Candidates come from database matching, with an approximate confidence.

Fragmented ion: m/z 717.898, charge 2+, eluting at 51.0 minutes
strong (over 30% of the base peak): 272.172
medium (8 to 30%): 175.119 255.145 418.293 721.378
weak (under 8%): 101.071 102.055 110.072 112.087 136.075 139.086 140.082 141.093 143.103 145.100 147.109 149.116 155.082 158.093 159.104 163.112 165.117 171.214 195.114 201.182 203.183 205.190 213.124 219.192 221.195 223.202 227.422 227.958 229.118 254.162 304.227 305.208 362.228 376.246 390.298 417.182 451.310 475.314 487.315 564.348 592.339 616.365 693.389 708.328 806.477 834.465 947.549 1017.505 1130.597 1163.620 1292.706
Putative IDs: {"[+304.2054]-LC[+71.0371]ELLTDPR": "very likely"}
Modifications: an iTRAQ 8-plex tag on the N-terminus and propionamide on C2
Formula: C55[13C]7H107N16[15N]O19S
Theoretical neutral mass: 1433.7855 Da
Matched intensity: 69%
Bonds covered: 7 of 8
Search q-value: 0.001
Precursor neutral mass: 1433.781 Da
Peaks accounted for:
mz,ion
102.055,imm. E
112.087,imm. R-NH3
158.093,y1-NH3
175.119,y1
254.162,y2-H2O
255.145,y2-NH3
272.172,y2
390.298,a1
418.293,b1
564.348,a2
592.339,b2
693.389,a3
721.378,b3
834.465,b4
947.549,b5
1017.505,y8
1163.620,b7

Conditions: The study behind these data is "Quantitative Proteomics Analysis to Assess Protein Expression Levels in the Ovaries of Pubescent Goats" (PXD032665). This one is from Capra hircus. Recorded for this sample: strain: Anhui white goat; material: ovary; itraq mix: prepubertal and pubertal ovaries. Proteolysis was carried out with trypsin. Measurements were performed with Q Exactive HF as the instrument.